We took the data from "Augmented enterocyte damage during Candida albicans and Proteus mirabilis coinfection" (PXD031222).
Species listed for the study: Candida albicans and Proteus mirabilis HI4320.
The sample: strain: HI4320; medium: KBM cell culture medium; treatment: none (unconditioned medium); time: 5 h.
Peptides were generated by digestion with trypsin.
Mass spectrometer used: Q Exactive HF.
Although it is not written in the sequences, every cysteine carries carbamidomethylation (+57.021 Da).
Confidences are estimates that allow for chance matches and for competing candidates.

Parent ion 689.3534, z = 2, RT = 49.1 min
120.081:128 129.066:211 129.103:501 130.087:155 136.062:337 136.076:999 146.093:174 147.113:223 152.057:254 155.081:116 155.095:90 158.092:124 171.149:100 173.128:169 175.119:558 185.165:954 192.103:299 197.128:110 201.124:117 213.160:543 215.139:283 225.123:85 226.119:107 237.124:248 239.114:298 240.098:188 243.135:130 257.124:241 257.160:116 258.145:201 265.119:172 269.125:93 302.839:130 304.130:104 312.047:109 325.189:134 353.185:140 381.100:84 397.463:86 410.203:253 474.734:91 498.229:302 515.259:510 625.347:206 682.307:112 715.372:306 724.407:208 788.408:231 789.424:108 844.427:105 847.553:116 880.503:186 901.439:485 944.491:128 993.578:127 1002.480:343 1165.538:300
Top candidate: IVYTGESLPQDR, probability 99%
Elemental formula: C60H96N16O21
Identified fragments:
175.119	y1
515.259	y4
715.372	y6
844.427	y7
901.439	y8
1002.480	y9
1165.538	y10
213.160	b2
158.092	y1-NH3
498.229	y4-NH3
185.165	a2
173.128	internal-SL-CO
201.124	internal-SL
226.119	internal-PQ
237.124	internal-YT-CO
265.119	internal-YT
136.076	imm. Y